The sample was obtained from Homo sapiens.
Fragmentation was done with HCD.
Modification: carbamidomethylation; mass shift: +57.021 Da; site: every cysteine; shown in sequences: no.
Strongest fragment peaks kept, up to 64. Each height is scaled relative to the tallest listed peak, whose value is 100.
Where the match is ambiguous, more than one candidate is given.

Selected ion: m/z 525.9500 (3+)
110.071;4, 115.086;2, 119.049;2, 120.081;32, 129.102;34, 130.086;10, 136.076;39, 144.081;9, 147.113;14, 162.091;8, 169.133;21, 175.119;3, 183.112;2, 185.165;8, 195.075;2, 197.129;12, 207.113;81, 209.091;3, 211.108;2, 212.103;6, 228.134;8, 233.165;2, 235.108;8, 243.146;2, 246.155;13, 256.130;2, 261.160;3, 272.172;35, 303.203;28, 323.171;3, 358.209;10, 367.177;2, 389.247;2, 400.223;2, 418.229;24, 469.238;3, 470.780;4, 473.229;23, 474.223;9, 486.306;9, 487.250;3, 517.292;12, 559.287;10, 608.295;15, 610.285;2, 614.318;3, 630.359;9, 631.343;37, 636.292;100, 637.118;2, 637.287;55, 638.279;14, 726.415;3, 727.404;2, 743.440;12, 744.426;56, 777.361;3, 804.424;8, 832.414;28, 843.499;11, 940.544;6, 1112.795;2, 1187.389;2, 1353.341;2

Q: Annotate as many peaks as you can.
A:
147.11 → y1 +K
303.20 → y3 +GV
418.23 → y4 +N[Deamidated]
631.34 → y6 +NV
744.43 → y7 +L
843.50 → y8 +V
940.54 → y9 +P
470.78 → y9++
473.23 → b4
636.29 → b5 +Y
367.18 → b6++ +P
832.41 → b7 +V
129.10 → y1-H2O
130.09 → y1-NH3
614.32 → y6-NH3
727.40 → y7-NH3
608.30 → a5
804.42 → a7
169.13 → internal PV-CO
197.13 → internal PV
228.13 → internal LN
136.08 → Imm-Y

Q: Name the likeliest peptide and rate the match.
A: RQMGYPVLNVN[Deamidated]GVK
How sure: almost certain
Runners-up: -

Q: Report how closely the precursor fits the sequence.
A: The mass error is +2.7 ppm, as the calculated m/z is 525.9486.